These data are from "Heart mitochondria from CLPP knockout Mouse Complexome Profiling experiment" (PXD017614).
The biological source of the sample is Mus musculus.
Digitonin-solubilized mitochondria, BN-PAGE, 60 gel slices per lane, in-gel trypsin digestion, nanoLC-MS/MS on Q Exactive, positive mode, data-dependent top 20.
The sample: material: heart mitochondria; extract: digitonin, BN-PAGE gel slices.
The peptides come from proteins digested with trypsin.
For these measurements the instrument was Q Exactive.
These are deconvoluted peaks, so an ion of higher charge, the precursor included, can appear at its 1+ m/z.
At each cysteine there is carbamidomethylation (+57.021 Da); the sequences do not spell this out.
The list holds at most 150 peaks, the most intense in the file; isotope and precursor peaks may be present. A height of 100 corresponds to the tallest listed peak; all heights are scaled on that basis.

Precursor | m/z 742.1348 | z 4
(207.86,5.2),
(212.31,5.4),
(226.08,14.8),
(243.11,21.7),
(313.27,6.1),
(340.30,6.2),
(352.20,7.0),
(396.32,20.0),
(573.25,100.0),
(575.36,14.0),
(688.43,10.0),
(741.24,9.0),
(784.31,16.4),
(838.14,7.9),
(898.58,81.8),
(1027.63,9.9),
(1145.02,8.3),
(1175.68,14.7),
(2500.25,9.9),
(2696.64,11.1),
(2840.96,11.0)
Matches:
* NQLEIQNLREDWDHFEPLLSSLLR [0.60]
* none of these [0.40]
Measured neutral mass: 2964.510 Da
Annotated peaks: 575.36 is y5; 688.43 is y6; 898.58 is y8; 1027.63 is y9; 243.11 is b2; 226.08 is b2-NH3